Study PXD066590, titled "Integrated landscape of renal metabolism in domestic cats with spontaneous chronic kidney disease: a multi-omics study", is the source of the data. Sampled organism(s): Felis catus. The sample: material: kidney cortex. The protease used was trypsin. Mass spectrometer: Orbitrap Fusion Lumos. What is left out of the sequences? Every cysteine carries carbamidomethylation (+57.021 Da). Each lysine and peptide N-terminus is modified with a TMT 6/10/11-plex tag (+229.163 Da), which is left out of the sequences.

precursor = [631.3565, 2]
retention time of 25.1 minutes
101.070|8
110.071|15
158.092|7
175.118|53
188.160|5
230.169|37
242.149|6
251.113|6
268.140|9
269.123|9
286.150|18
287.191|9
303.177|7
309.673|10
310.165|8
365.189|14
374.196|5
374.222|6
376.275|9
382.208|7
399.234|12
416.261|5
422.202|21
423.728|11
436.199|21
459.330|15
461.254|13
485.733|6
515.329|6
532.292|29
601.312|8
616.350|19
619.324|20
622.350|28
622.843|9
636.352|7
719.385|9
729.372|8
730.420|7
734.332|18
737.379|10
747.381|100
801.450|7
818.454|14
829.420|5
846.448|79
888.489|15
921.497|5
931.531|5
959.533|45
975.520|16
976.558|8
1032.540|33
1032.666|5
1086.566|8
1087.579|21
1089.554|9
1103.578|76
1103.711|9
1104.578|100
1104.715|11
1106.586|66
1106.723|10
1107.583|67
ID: GSSASQVLQR [99%]
Chemical formula: C49[13C]4H93N16[15N]O18 | Share of listed intensity explained: 47% | Observed mass: 1260.698 Da
Annotated peaks:
m/z 175.118: y1
m/z 303.177: y2
m/z 416.261: y3
m/z 515.329: y4
m/z 730.420: y6
m/z 801.450: y7
m/z 888.489: y8
m/z 975.520: y9
m/z 287.191: b1
m/z 374.222: b2
m/z 461.254: b3
m/z 532.292: b4
m/z 619.324: b5
m/z 747.381: b6
m/z 846.448: b7
m/z 959.533: b8
m/z 158.092: y1-NH3
m/z 286.150: y2-NH3
m/z 399.234: y3-NH3
m/z 601.312: b5-H2O
m/z 729.372: b6-H2O
m/z 829.420: b7-NH3
m/z 719.385: a6
m/z 818.454: a7
m/z 622.350: precursor-H2O++
m/z 622.843: precursor-NH3++
m/z 242.149: int LQ
m/z 101.070: Imm-Q
m/z 230.169: intact tag